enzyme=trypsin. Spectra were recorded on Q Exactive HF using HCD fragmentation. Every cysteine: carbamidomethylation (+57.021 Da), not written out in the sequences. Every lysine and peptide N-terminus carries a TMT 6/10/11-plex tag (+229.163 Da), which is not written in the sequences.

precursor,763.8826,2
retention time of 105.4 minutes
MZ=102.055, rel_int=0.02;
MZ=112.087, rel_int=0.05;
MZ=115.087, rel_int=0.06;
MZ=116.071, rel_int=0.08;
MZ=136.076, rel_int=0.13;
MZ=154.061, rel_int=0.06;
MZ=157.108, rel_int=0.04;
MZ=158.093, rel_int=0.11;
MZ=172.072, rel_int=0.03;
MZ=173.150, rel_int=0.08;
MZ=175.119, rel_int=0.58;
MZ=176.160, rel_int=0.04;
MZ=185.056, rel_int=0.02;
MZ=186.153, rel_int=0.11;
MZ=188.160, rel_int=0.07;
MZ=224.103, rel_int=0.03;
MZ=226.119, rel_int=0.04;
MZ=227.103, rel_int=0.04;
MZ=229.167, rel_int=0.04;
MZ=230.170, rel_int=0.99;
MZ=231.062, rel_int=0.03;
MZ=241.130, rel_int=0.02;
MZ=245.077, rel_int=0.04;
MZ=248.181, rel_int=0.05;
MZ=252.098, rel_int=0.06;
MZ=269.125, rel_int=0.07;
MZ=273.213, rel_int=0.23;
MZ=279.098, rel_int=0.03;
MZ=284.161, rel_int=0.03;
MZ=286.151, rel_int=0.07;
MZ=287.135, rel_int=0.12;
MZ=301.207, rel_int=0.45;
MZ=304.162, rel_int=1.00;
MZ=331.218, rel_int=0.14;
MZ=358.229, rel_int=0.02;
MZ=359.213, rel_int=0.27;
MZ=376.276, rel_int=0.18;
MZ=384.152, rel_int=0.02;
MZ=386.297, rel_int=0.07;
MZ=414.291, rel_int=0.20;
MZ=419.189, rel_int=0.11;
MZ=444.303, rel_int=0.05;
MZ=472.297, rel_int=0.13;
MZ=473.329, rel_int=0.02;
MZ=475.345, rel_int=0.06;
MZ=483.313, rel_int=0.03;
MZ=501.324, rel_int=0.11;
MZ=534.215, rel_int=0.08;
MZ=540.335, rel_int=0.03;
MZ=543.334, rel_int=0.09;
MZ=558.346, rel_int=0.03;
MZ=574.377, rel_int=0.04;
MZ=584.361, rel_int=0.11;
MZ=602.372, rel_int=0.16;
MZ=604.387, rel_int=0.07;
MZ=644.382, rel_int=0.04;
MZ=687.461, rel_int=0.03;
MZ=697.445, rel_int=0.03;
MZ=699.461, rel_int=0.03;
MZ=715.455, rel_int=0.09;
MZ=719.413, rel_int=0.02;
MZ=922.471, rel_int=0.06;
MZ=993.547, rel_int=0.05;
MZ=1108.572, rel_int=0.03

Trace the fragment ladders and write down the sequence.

For the precursor at m/z 763.8826 in charge state 2+, the neutral mass is 1525.751 Da.

In the y series, reading runs from the C-terminus and begins at water plus a proton (19.018):
y1 175.119: +156.101 = R
y2 304.162: +129.043 = E
y3 419.189: +115.027 = D
y4 534.215: +115.026 = D
Mass difference, last y ion to MH+: 992.54 = a stretch that the mass alone does not identify

b series, read from the N-terminus, starting from a proton (1.007):
b1 301.207: +300.200 = A with the terminal +229.16
b2 414.291: +113.084 = L/I
b3 501.324: +87.033 = S
b4 602.372: +101.048 = T
b5 715.455: +113.083 = L/I
b7 993.547: +278.092 = a mass that would fit D + Y, or F + M, or M + M(+15.99)
b8 1108.572: +115.025 = D
Remaining mass between the last b ion and MH+ - H2O: 400.18 = a stretch that the mass alone does not identify

Putting the steps together: ALSTL[278.092]DDER. This is not a full sequence. Each L may be isoleucine.

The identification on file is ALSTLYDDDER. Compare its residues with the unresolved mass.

- YD: calculated 278.090, observed 278.092
Whole peptide: calculated 1525.746 Da, measured 1525.751.

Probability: 0.99
Identified fragments:
  304.162 y2+
  230.170 tag ion
  175.119 y1+
  301.207 b1+
  273.213 a1+
  414.291 b2+
  602.372 b4+
  136.076 imm(Y)
  287.135 y2-NH3+
  584.361 b4-H2O+
  501.324 b3+
  419.189 y3+
  158.093 y1-NH3+
  715.455 b5+
  534.215 y4+
  386.297 a2+
  286.151 y2-H2O+
  112.087 imm(R-NH3)
  993.547 b7+
  574.377 a4+
  245.077 internal-DE
  157.108 y1-H2O+
  687.461 a5+
  697.445 b5-H2O+
  279.098 internal-YD
  231.062 internal-DD
  483.313 b3-H2O+
  1108.572 b8+
  102.055 imm(E)
  473.329 a3+